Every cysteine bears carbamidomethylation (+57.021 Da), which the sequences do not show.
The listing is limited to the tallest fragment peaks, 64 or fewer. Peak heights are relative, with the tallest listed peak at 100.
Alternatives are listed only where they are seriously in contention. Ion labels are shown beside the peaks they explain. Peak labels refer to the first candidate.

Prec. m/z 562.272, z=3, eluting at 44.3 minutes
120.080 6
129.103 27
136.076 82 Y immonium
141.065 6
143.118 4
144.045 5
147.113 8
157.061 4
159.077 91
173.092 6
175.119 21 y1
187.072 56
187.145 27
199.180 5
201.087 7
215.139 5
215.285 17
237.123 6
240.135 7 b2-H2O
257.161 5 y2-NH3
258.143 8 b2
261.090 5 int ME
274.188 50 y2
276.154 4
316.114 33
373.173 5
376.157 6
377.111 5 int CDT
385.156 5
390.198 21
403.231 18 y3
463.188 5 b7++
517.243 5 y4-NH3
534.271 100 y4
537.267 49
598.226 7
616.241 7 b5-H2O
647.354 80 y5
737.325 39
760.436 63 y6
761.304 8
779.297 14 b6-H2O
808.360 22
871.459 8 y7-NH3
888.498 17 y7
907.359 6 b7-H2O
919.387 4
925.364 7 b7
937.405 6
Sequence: EKCDTYQLIMEVR (confidence 0.99)
PTMs: only the fixed ones
Molecular formula: C71H117N19O24S2
Calculated mass: 1683.7960 Da
Matched intensity: 51%
Cleavages seen: 8 of 12
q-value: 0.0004
Neutral mass: 1683.794 Da

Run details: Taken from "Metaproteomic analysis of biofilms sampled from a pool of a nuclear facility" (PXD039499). The sample: organism: biofilm bacterial community (Sphingomonas, Caulobacter, Acidovorax); material: biofilm scraped from pool wall; setting: storage pool for radioactive materials in a nuclear facility. enzyme=trypsin. Data acquired on Q Exactive HF.